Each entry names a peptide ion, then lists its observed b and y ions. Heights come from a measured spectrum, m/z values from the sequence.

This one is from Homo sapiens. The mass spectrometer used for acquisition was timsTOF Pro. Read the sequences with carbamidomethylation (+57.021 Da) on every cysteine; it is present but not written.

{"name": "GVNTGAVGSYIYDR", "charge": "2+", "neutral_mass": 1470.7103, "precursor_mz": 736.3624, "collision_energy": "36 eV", "msms": {"372.188": [47, "b4"], "429.209": [77, "b5"], "453.209": [64, "y3"], "500.246": [100, "b6"], "566.293": [69, "y4"], "599.315": [61, "b7"], "729.357": [38, "y5"], "816.389": [56, "y6"], "873.410": [96, "y7"], "972.479": [48, "y8"], "1043.516": [35, "y9"], "1100.537": [33, "y10"], "1201.585": [8, "y11"], "1315.628": [39, "y12"]}}

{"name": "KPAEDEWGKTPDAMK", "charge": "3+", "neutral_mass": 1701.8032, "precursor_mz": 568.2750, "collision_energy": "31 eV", "msms": {"281.139": [62, "y5++"], "297.192": [57, "b3"], "331.663": [79, "y6++"], "349.190": [76, "y3"], "426.235": [62, "b4"], "457.206": [25, "b8++"], "464.217": [25, "y4"], "541.262": [52, "b5"], "561.270": [100, "y5"], "571.777": [68, "b10++"], "662.318": [41, "y6"], "670.304": [49, "b6"], "703.816": [5, "y12++"], "739.335": [52, "y13++"], "778.856": [37, "b14++"], "787.861": [51, "y14++"], "790.413": [46, "y7"], "847.434": [63, "y8"], "856.384": [43, "b7"], "913.405": [25, "b8"], "1033.514": [59, "y9"], "1041.500": [49, "b9"], "1162.556": [36, "y10"]}}

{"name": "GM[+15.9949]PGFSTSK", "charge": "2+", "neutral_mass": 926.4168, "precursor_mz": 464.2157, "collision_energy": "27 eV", "msms": {"422.225": [36, "y4"], "569.293": [58, "y5"], "626.314": [36, "y6"], "723.367": [100, "y7"], "870.403": [10, "y8"]}}

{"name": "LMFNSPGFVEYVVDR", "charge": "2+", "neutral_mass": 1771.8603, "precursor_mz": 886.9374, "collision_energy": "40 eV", "msms": {"290.146": [100, "y2"], "392.200": [61, "b3"], "593.275": [71, "b5"], "651.346": [21, "y5"], "690.328": [71, "b6"], "780.389": [81, "y6"], "879.457": [75, "y7"], "993.486": [25, "b9"], "1026.526": [45, "y8"], "1083.547": [41, "y9"], "1122.529": [30, "b10"], "1180.600": [56, "y10"], "1267.632": [48, "y11"], "1528.743": [37, "y13"]}}

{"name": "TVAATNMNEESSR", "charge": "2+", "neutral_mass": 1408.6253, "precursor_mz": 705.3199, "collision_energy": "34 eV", "msms": {"272.160": [25, "b3"], "343.198": [40, "b4"], "349.183": [93, "y3"], "478.226": [40, "y4"], "607.268": [36, "y5"], "689.329": [10, "b7"], "721.311": [100, "y6"], "803.372": [29, "b8"], "852.352": [45, "y7"], "966.395": [94, "y8"], "1061.457": [23, "b10"], "1067.442": [100, "y9"], "1138.479": [26, "y10"], "1209.516": [52, "y11"]}}